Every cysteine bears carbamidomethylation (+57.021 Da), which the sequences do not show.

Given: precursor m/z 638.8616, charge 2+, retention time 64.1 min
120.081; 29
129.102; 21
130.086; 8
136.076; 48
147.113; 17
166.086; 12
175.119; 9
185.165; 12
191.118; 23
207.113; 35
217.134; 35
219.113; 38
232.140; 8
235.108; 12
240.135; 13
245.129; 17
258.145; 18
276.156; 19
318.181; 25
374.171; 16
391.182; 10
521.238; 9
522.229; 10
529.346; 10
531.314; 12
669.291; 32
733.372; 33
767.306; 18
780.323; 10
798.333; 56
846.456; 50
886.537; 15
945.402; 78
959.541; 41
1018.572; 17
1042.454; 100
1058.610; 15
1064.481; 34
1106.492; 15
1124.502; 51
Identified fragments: y1 +K (147.113), y5 (531.314), y7 +SD (733.372), y8 +I (846.456), y9 +I (959.541), y10 +V (1058.610), b2 +AF (219.113), b3 +V (318.181), y1-18 (129.102), y1-17 (130.086), a2 (191.118), imm F (120.081)
Interpretation: AFVIISDVGEVK 0.90; else AFVIISDVGVEK 0.05
Mods: none | Elemental formula: C59H97N13O18 | Intensity explained: 30% | Order not fixed by the main ion series: A1-F2, S6-D7, V8-V11

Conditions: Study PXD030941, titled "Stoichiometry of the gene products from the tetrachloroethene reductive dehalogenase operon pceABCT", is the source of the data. Proteolysis: trypsin. Mass spectrometer: Orbitrap Exploris 480.